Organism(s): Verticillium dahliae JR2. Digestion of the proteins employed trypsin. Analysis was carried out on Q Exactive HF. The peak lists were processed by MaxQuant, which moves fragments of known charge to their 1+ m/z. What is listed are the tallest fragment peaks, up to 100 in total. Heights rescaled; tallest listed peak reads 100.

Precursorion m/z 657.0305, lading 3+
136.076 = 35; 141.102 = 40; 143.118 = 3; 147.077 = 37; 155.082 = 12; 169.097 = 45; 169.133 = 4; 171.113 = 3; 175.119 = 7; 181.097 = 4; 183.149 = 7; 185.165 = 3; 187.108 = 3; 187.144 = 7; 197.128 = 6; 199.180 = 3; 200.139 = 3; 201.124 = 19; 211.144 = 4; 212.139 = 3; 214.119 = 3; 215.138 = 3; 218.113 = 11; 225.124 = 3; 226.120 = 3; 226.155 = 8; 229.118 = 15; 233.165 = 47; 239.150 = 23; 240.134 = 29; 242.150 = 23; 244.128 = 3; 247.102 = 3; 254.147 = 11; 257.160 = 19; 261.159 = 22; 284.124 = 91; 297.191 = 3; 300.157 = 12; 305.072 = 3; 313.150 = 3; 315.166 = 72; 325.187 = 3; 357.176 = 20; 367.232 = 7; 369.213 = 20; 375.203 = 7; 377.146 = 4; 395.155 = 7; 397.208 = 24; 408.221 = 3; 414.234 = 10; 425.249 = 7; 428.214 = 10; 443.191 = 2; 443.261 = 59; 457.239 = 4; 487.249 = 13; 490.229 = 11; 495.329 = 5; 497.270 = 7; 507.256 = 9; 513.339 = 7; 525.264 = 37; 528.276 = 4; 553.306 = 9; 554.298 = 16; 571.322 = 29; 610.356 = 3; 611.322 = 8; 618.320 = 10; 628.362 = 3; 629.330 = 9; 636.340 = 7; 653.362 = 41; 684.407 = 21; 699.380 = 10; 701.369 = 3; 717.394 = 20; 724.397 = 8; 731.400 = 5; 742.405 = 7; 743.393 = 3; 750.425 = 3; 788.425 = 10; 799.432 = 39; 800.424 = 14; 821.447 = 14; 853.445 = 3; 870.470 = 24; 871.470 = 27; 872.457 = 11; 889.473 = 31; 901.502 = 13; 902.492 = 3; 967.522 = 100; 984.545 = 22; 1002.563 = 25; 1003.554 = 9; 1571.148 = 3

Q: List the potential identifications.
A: LFNDKVATLPADLQKPAQ
Confidence in the match: 0.99
Could also be: none found

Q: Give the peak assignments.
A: 967.522 -> y9+, 284.124 -> internal-PAD, 315.166 -> y3+, 443.261 -> y4+, 233.165 -> a2+, 169.097 -> internal-PA, 653.362 -> internal-PADLQK, 141.102 -> internal-PA-CO, 799.432 -> y7+, 147.077 -> y1+, 525.264 -> internal-PADLQ, 889.473 -> b8+, 571.322 -> y5+, 871.470 -> b8-H2O+, 1002.563 -> b9+, 397.208 -> internal-LPAD, 870.470 -> y8+, 242.150 -> internal-LQ, 261.159 -> b2+, 984.545 -> b9-H2O+, 684.407 -> y6+, 717.394 -> b6+, 357.176 -> internal-DLQ, 257.160 -> internal-QK, 201.124 -> internal-DL-CO, 554.298 -> y5-NH3+, 229.118 -> internal-DL, 300.157 -> internal-ADL, 490.229 -> b4+, 872.457 -> b8-NH3+, 218.113 -> y2+, 788.425 -> b7+, 414.234 -> internal-DKVA, 699.380 -> b6-H2O+, 428.214 -> internal-ADLQ, 618.320 -> b5+, 226.155 -> internal-KP, 183.149 -> internal-LP-CO, 375.203 -> b3+, 425.249 -> y4-H2O+, 187.144 -> internal-TL-CO, 197.128 -> internal-TL-H2O, 211.144 -> internal-LP, 457.239 -> internal-NDKV, 377.146 -> internal-FND, 297.191 -> internal-KPA, 853.445 -> y8-NH3+, 244.128 -> internal-DK, 215.138 -> internal-TL, 143.118 -> internal-VA-CO, 171.113 -> internal-VA

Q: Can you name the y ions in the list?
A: y1, y2, y3, y4, y5, y6, y7, y8 and y9.

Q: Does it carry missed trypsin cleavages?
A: 1; cleavage was missed after K5.

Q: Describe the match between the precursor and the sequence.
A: The deviation from the calculated m/z of 657.0300 is +0.8 ppm.